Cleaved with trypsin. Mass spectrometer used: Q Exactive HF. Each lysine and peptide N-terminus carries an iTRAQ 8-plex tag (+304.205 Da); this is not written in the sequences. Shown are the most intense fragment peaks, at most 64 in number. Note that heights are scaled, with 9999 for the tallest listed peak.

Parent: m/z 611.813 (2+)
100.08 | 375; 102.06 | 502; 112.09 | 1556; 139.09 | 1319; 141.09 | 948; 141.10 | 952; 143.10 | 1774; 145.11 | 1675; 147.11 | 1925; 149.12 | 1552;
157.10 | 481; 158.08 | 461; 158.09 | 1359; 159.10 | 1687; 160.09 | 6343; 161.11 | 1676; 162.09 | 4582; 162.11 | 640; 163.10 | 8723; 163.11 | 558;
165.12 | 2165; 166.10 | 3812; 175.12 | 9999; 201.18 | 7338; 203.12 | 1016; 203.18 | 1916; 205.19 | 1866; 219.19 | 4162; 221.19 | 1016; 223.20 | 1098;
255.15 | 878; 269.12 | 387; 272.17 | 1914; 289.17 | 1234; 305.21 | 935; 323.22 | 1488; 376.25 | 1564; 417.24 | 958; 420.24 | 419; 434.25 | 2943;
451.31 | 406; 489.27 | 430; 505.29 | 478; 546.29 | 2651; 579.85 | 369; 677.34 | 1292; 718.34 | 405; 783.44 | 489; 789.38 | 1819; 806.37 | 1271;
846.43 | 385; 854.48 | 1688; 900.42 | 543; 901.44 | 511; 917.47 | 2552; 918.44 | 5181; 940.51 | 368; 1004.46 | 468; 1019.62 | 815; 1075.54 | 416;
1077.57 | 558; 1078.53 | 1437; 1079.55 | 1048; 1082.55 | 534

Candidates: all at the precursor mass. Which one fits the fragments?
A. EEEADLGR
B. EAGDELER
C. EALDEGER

B fits best.

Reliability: 99%
Ions assigned: 175.12 -> y1, 417.24 -> y3, 546.29 -> y4, 718.34 -> y6, 789.38 -> y7, 434.25 -> b1, 505.29 -> b2, 677.34 -> b4, 806.37 -> b5, 158.09 -> y1-17, 901.44 -> b6-18, 102.06 -> immonium E, 112.09 -> immonium R-17